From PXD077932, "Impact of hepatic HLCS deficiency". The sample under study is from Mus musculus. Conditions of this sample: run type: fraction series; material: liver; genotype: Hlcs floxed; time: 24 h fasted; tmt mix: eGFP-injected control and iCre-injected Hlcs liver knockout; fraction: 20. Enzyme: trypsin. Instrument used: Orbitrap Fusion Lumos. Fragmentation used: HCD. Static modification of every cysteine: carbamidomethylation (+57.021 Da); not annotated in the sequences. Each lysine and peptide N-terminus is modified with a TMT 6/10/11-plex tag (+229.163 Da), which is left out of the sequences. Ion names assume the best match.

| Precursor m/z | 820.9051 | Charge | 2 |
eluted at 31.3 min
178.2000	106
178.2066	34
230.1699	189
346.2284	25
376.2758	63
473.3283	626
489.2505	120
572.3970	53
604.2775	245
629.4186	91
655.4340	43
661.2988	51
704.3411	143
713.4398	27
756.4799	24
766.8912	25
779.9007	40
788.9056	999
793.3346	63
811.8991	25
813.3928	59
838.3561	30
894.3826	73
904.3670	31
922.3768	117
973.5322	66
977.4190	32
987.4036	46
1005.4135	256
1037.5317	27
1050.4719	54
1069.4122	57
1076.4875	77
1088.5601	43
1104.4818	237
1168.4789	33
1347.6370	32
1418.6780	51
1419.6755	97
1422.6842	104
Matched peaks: 376.2758 = y1+, 473.3283 = y2+, 572.3970 = y3+, 1037.5317 = y7+, 489.2505 = b3+, 604.2775 = b4+, 661.2988 = b5+, 922.3768 = b7+, 1069.4122 = b8+, 1168.4789 = b9+, 655.4340 = y4-CH4SO+, 756.4799 = y5-CH4SO+, 973.5322 = y7-CH4SO+, 1088.5601 = y8-CH4SO+, 904.3670 = b7-H2O+, 1005.4135 = b8-CH4SO+, 1104.4818 = b9-CH4SO+, 346.2284 = a2+, 894.3826 = a7+, 788.9056 = prec-CH4SO++, 811.8991 = prec-H2O++, 230.1699 = cleaved tag
Top candidate: GSDDGCTM(ox)VPK - 0.99
Modifications: oxidation on M8 | Calculated monoisotopic mass: 1639.7951 Da | Error: +0.3 ppm | Bond coverage: 7 of 10 | Neutral mass: 1639.796 Da | Stretches of unproven order: G1-D3, C6-T7